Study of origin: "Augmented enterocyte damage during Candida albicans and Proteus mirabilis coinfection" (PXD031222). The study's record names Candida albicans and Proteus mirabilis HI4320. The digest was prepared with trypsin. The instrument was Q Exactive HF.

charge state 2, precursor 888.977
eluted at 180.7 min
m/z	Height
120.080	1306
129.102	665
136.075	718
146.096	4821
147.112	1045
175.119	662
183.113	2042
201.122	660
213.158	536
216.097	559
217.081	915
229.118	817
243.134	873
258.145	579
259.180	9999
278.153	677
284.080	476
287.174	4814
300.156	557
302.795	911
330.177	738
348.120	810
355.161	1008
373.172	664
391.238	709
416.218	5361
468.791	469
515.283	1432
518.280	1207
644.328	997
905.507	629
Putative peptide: [Delta:H(2)C(2)]-LFEVEVESVNTLLMK (probable)
Source protein: Large ribosomal subunit protein uL23 (rplW, B4F1I6)
Residues: 50-64
Taxon: Proteus mirabilis
Annotated peaks: 147.112 (y1), 278.153 (y2), 391.238 (y3), 905.507 (y8), 287.174 (b2), 416.218 (b3), 515.283 (b4), 644.328 (b5), 129.102 (y1-H2O), 259.180 (a2), 201.122 (internal-EV-CO), 216.097 (internal-NT), 217.081 (internal-ES), 229.118 (internal-EV), 120.080 (imm(F))